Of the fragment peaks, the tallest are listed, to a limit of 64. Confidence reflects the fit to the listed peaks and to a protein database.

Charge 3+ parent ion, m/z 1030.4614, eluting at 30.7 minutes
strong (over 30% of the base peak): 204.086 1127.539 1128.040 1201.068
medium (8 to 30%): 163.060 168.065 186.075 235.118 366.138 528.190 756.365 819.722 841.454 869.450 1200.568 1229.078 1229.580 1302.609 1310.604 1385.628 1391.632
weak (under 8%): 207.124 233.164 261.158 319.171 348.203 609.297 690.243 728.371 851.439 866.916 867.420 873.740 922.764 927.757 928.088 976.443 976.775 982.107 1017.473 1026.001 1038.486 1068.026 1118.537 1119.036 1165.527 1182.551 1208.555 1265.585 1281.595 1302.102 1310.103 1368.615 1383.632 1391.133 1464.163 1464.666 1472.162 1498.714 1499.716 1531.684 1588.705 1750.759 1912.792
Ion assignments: 261.158: y2 +NK | 869.450: b8 | 1127.539: b12 | 1499.716: b18 | 1200.568: b31++ | 1472.162: b37++ | 851.439: b8-H2O | 1281.595: b15-NH3 | 1201.068: b31++ isotope
Possible sequences:
1. MAAEKQIPGGGSGGGGSGGGGGGGGSGGGRSAGGDENK (60%)

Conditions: Cleavage enzyme: trypsin. Precursor fragmentation: HCD.